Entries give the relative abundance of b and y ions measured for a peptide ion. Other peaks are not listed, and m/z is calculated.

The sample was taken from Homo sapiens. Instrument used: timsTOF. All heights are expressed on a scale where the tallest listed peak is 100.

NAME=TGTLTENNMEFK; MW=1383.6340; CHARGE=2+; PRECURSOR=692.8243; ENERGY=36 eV
m/z (Th) & Rel. Int. & annotation \\
260.124 & 42 & b3 \\
294.181 & 40 & y2 \\
423.224 & 37 & y3 \\
554.264 & 25 & y4 \\
603.298 & 55 & b6 \\
668.307 & 84 & y5 \\
782.350 & 89 & y6 \\
831.384 & 69 & b8 \\
911.393 & 43 & y7 \\
962.425 & 28 & b9 \\
1012.440 & 100 & y8 \\
1125.525 & 38 & y9 \\
1226.572 & 29 & y10 \\
1283.594 & 19 & y11 \\

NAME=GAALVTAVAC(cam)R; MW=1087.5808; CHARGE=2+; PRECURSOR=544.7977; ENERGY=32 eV
m/z (Th) & Rel. Int. & annotation \\
200.103 & 42 & b3 \\
313.187 & 38 & b4 \\
335.150 & 33 & y2 \\
406.187 & 89 & y3 \\
412.255 & 26 & b5 \\
505.255 & 40 & y4 \\
513.303 & 30 & b6 \\
576.292 & 100 & y5 \\
677.340 & 95 & y6 \\
683.409 & 39 & b8 \\
776.408 & 56 & y7 \\
889.492 & 25 & y8 \\
960.530 & 23 & y9 \\

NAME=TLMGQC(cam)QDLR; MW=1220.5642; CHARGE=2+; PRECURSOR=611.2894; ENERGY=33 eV
m/z (Th) & Rel. Int. & annotation \\
215.139 & 12 & b2 \\
288.203 & 30 & y2 \\
346.180 & 26 & b3 \\
403.201 & 17 & b4 \\
403.230 & 18 & y3 \\
531.260 & 17 & b5 \\
531.289 & 27 & y4 \\
691.290 & 12 & b6 \\
691.319 & 56 & y5 \\
819.349 & 12 & b7 \\
819.378 & 25 & y6 \\
876.399 & 100 & y7 \\
934.376 & 10 & b8 \\
1007.440 & 91 & y8 \\

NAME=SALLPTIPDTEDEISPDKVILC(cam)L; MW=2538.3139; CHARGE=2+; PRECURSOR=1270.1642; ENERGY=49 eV
m/z (Th) & Rel. Int. & annotation \\
272.160 & 100 & b3 \\
292.133 & 49 & y2 \\
385.245 & 86 & b4 \\
405.217 & 86 & y3 \\
482.297 & 54 & b5 \\
518.301 & 62 & y4 \\
583.345 & 34 & b6 \\
696.429 & 47 & b7 \\
745.464 & 39 & y6 \\
1044.576 & 44 & y9 \\
1253.626 & 40 & b12 \\
1382.669 & 34 & b13 \\

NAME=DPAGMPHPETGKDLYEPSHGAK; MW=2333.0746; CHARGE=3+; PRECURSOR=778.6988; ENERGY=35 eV
m/z (Th) & Rel. Int. & annotation \\
284.124 & 42 & b3 \\
341.146 & 48 & b4 \\
472.186 & 24 & b5 \\
517.224 & 29 & b10^2 \\
569.239 & 27 & b6 \\
596.315 & 12 & y6 \\
609.782 & 57 & b12^2 \\
651.328 & 46 & y12^2 \\
667.296 & 48 & b13^2 \\
706.298 & 44 & b7 \\
723.838 & 36 & b14^2 \\
725.358 & 36 & y7 \\
766.373 & 62 & y14^2 \\
805.369 & 39 & b15^2 \\
814.899 & 53 & y15^2 \\
869.891 & 36 & b16^2 \\
883.429 & 37 & y16^2 \\
888.421 & 42 & y8 \\
918.417 & 35 & b17^2 \\
931.955 & 100 & y17^2 \\
997.475 & 48 & y18^2 \\
1025.986 & 31 & y19^2 \\
1061.505 & 42 & y20^2 \\
1094.492 & 27 & b21^2 \\
1116.532 & 28 & y10 \\
1301.648 & 20 & y12 \\
1333.584 & 50 & b13 \\

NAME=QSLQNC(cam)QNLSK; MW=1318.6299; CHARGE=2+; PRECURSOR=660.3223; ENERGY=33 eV
m/z (Th) & Rel. Int. & annotation \\
234.145 & 16 & y2 \\
329.182 & 29 & b3 \\
347.229 & 43 & y3 \\
457.241 & 25 & b4 \\
461.272 & 14 & y4 \\
571.283 & 16 & b5 \\
589.330 & 24 & y5 \\
731.314 & 9 & b6 \\
749.361 & 69 & y6 \\
859.373 & 22 & b7 \\
863.404 & 100 & y7 \\
991.463 & 9 & y8 \\
1086.500 & 14 & b9 \\
1104.547 & 8 & y9 \\
1173.532 & 12 & b10 \\
1191.579 & 19 & y10 \\